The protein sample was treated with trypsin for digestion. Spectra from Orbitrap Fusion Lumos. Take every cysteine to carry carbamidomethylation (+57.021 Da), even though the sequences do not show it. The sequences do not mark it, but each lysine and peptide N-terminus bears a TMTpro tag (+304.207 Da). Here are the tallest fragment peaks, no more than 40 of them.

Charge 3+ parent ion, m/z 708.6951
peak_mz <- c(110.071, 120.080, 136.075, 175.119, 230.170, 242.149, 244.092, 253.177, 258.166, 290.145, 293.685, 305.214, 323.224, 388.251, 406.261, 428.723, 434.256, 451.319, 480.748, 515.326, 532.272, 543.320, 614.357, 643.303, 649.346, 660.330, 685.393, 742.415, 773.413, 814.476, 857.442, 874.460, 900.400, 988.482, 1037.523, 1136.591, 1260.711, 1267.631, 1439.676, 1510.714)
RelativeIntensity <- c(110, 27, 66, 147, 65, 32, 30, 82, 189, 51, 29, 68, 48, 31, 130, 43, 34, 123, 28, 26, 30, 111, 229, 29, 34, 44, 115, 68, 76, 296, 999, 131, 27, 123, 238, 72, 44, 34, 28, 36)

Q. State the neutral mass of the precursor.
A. Neutral mass = 3 × (m/z − 1.00728) = 2123.063 Da.

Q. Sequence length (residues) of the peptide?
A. It has 16 residues.

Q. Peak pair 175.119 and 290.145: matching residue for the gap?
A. Between the peaks lies a gap of 115.026, matching aspartate (D), for which the residue mass is 115.027.

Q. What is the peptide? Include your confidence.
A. THAAGDMVYTLQLEDR (confidence 99%)

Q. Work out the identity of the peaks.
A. 175.119 is y1; 290.145 is y2; 532.272 is y4; 660.330 is y5; 773.413 is y6; 874.460 is y7; 1037.523 is y8; 1136.591 is y9; 1267.631 is y10; 1439.676 is y12; 1510.714 is y13; 406.261 is b1; 543.320 is b2; 614.357 is b3; 685.393 is b4; 742.415 is b5; 857.442 is b6; 988.482 is b7; 643.303 is y5-17; 515.326 is a2; 242.149 is int LQ; 244.092 is int AGD; 110.071 is Imm-H; 136.075 is Imm-Y; 305.214 is tag ion

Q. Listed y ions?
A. y1, y2, y4, y5, y6, y7, y8, y9, y10, y12 and y13.

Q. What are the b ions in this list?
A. b1, b2, b3, b4, b5, b6 and b7.